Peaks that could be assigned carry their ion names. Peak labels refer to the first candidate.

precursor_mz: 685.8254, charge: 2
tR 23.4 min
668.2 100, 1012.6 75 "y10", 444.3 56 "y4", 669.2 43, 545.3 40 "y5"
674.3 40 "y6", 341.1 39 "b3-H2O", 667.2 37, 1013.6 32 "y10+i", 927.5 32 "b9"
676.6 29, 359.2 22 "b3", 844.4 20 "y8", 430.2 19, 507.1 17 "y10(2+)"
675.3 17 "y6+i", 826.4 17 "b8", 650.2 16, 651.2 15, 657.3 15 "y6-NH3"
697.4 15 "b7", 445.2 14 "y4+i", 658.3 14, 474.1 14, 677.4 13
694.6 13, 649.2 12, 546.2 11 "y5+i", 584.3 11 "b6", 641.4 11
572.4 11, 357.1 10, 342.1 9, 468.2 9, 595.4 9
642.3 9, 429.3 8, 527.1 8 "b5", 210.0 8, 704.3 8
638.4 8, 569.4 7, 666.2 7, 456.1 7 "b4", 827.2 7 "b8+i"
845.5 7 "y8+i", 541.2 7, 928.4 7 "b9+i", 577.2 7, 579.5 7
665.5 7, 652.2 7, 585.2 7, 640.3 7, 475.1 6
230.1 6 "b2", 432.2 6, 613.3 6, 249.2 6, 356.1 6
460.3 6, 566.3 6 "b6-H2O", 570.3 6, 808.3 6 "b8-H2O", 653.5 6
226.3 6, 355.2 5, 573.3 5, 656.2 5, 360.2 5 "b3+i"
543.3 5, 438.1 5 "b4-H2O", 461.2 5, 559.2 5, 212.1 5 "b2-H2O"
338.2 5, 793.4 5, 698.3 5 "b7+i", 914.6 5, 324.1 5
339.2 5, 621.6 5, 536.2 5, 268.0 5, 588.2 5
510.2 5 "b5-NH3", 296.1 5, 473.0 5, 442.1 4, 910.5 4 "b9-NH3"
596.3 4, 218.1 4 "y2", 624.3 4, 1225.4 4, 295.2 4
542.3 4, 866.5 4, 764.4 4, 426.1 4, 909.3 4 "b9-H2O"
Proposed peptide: [Formyl]-NSEPAGLETPEAK - 85%; anything else - 15%
PTMs: formylation on the N-terminus
Monoisotopic mass: 1369.6361 Da
Intensity explained: 46%
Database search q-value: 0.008
Species: Homo sapiens

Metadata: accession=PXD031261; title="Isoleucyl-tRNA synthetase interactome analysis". Derived from Homo sapiens. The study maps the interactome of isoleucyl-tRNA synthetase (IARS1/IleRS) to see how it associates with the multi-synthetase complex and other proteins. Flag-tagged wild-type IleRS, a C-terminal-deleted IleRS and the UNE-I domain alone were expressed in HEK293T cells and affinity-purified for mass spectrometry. Conditions of this sample: strain: HEK293T; material: cells; extract: anti-Flag affinity purification eluate, in-gel tryptic digest. Enzyme: trypsin. Peptides were fragmented with CID and the spectra were recorded on Orbitrap Fusion Lumos. Fragment masses are of low resolution, good to about 0.5 m/z.